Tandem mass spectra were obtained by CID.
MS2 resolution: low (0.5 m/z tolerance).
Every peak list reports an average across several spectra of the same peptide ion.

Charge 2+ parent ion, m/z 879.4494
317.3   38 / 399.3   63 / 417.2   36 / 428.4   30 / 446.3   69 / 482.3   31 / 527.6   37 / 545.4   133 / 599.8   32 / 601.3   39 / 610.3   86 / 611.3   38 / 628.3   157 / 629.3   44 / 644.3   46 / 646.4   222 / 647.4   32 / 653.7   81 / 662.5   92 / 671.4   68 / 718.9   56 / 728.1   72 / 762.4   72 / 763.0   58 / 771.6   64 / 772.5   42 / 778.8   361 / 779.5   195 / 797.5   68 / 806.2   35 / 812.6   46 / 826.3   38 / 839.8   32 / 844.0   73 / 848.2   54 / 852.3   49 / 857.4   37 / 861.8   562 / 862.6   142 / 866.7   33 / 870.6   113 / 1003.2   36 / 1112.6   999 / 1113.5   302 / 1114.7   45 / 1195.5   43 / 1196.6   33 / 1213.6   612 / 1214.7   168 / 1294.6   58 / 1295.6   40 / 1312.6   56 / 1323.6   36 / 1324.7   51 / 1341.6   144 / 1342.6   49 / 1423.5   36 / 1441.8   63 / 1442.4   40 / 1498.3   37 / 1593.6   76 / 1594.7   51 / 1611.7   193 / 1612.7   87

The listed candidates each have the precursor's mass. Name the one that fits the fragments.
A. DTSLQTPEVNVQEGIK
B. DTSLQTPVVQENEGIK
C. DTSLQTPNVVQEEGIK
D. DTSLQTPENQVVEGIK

D, peptide DTSLQTPENQVVEGIK. b and y ions matched in the spectrum: 15 for A, 15 for B, 16 for C and 18 for D.

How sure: near certain
Ion assignments: y_3 317.3; b_4-H2O 399.3; b_4 417.2; y_4-H2O 428.4; y_4 446.3; y_5 or b_5 545.4; b_6-H2O 628.3; y_6 644.3; b_6 646.4; b_6 13C 647.4; y_12-H2O 2+ 662.5; y_12 2+ 671.4; y_13 2+ 728.1; y_14 2+ 771.6; parent-H2O 2+ 870.6; y_10 1112.6; y_10 13C 1113.5; y_11 or b_11 1213.6; b_12-H2O 1294.6; b_12 1312.6; y_12-H2O 1323.6; y_12-NH3 1324.7; y_12 1341.6; y_12 13C 1342.6; b_13 1441.8; b_15 1611.7; b_15 13C 1612.7